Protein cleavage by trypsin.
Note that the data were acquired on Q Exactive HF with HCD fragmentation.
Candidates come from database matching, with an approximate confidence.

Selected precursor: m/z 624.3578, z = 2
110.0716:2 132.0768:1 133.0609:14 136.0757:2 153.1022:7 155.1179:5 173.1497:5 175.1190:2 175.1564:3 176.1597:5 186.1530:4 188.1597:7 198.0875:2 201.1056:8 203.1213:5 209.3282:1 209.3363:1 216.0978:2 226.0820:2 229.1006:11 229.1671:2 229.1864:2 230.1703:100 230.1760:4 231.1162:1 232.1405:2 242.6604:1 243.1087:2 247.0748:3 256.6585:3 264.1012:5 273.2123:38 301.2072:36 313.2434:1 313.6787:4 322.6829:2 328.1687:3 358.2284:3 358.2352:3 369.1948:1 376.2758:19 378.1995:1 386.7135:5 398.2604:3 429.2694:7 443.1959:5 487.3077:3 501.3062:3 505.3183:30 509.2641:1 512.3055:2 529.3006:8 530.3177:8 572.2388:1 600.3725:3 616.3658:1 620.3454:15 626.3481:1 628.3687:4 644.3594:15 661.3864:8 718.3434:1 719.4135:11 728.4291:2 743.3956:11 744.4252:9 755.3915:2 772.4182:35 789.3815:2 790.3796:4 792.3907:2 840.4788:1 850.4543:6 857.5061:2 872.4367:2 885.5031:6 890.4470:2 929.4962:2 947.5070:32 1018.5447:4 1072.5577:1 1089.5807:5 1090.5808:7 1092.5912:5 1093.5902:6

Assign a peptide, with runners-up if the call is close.
(+229.16)-APMVDEK(+229.16) - 99%

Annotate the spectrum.
tag ion (230.17), a1 (273.21), b1 (301.21), internal-PMV (328.17), y1 (376.28), b2 (398.26), internal-PMVD (443.20), y2-H2O (487.31), a3 (501.31), y2 (505.32), b3 (529.30), internal-PMVDE (572.24), a4 (600.37), y3 (620.35), b4 (628.37), y4 (719.41), b5 (743.40), y5 (850.45), b6 (872.44), y6-H2O (929.50), y6 (947.51)